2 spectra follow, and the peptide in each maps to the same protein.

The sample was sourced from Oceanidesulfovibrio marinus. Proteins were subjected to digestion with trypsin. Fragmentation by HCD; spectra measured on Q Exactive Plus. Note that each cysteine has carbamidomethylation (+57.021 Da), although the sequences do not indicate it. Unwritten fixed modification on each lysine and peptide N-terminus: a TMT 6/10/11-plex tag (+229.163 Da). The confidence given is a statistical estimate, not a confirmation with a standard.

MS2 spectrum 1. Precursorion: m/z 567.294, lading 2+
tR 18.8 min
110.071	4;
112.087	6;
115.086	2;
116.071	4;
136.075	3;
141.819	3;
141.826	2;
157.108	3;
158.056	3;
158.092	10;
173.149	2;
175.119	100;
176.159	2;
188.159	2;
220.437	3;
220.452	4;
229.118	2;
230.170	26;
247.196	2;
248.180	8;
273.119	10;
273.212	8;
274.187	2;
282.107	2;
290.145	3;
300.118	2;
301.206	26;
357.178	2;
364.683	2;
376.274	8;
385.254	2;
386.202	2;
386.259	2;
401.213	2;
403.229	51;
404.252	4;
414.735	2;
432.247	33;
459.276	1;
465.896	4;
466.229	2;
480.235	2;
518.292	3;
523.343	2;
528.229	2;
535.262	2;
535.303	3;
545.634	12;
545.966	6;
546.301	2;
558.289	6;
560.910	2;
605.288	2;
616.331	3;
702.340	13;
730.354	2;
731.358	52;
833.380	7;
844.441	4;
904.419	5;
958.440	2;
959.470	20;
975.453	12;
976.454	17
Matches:
  AMPSDIDR - 0.99
Explained peaks:
110.071	4 <unknown>;
112.087	6 <immonium R-NH3>;
115.086	2 <unknown>;
116.071	4 <unknown>;
136.075	3 <unknown>;
141.819	3 <unknown>;
141.826	2 <unknown>;
157.108	3 <y1-H2O>;
158.056	3 <unknown>;
158.092	10 <y1-NH3>;
173.149	2 <unknown>;
175.119	100 <y1>;
176.159	2 <unknown>;
188.159	2 <unknown>;
220.437	3 <unknown>;
220.452	4 <unknown>;
229.118	2 <int(DI)>;
230.170	26 <whole tag>;
247.196	2 <unknown>;
248.180	8 <unknown>;
273.119	10 <y2-NH3>;
273.212	8 <a1>;
274.187	2 <unknown>;
282.107	2 <int(PSD-H2O)>;
290.145	3 <y2>;
300.118	2 <int(PSD)>;
301.206	26 <b1>;
357.178	2 <unknown>;
364.683	2 <unknown>;
376.274	8 <unknown>;
385.254	2 <unknown>;
386.202	2 <y3-NH3>;
386.259	2 <unknown>;
401.213	2 <unknown>;
403.229	51 <y3>;
404.252	4 <a2>;
414.735	2 <unknown>;
432.247	33 <b2>;
459.276	1 <unknown>;
465.896	4 <unknown>;
466.229	2 <unknown>;
480.235	2 <unknown>;
518.292	3 <unknown>;
523.343	2 <unknown>;
528.229	2 <int(PSDID)>;
535.262	2 <unknown>;
535.303	3 <unknown>;
545.634	12 <unknown>;
545.966	6 <unknown>;
546.301	2 <unknown>;
558.289	6 <precursor-H2O 2+>;
560.910	2 <unknown>;
605.288	2 <y5>;
616.331	3 <b4>;
702.340	13 <y6>;
730.354	2 <unknown>;
731.358	52 <b5>;
833.380	7 <y7>;
844.441	4 <b6>;
904.419	5 <unknown>;
958.440	2 <unknown>;
959.470	20 <b7>;
975.453	12 <unknown>;
976.454	17 <unknown>

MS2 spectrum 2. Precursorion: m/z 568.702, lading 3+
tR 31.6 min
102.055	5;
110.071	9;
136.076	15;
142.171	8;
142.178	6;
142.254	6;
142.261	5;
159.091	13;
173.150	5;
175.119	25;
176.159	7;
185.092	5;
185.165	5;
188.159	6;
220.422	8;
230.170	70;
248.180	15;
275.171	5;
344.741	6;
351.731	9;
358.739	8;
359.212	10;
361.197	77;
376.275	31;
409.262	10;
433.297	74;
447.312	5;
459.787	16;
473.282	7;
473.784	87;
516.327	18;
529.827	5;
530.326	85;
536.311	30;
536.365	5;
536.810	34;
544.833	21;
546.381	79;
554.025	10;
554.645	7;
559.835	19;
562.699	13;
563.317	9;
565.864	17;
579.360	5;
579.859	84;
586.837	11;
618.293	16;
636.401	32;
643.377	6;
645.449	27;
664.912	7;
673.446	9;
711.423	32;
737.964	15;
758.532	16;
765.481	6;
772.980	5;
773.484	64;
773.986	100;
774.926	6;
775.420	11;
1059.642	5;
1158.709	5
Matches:
  EKTELVLGK - 0.99
Explained peaks:
102.055	5 <immonium E>;
110.071	9 <unknown>;
136.076	15 <unknown>;
142.171	8 <unknown>;
142.178	6 <unknown>;
142.254	6 <unknown>;
142.261	5 <unknown>;
159.091	13 <unknown>;
173.150	5 <unknown>;
175.119	25 <unknown>;
176.159	7 <unknown>;
185.092	5 <unknown>;
185.165	5 <unknown>;
188.159	6 <unknown>;
220.422	8 <unknown>;
230.170	70 <whole tag>;
248.180	15 <unknown>;
275.171	5 <unknown>;
344.741	6 <unknown>;
351.731	9 <unknown>;
358.739	8 <b2 2+>;
359.212	10 <b1>;
361.197	77 <unknown>;
376.275	31 <y1>;
409.262	10 <b3 2+>;
433.297	74 <y2>;
447.312	5 <unknown>;
459.787	16 <unknown>;
473.282	7 <unknown>;
473.784	87 <b4 2+>;
516.327	18 <unknown>;
529.827	5 <unknown>;
530.326	85 <b5 2+>;
536.311	30 <unknown>;
536.365	5 <unknown>;
536.810	34 <unknown>;
544.833	21 <unknown>;
546.381	79 <y3>;
554.025	10 <unknown>;
554.645	7 <unknown>;
559.835	19 <unknown>;
562.699	13 <precursor-H2O 3+>;
563.317	9 <unknown>;
565.864	17 <unknown>;
579.360	5 <unknown>;
579.859	84 <b6 2+>;
586.837	11 <unknown>;
618.293	16 <unknown>;
636.401	32 <b7 2+>;
643.377	6 <unknown>;
645.449	27 <y4>;
664.912	7 <b8 2+>;
673.446	9 <y8 2+>;
711.423	32 <unknown>;
737.964	15 <unknown>;
758.532	16 <y5>;
765.481	6 <unknown>;
772.980	5 <unknown>;
773.484	64 <unknown>;
773.986	100 <unknown>;
774.926	6 <unknown>;
775.420	11 <unknown>;
1059.642	5 <b5>;
1158.709	5 <b6>

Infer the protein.
2-isopropylmalate synthase (leuA, A0A6P1ZK87).

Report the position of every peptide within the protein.
AMPSDIDR (76-83), EKTELVLGK (322-330).

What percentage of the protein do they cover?
Sequence coverage is 3% (17 of 509 residues).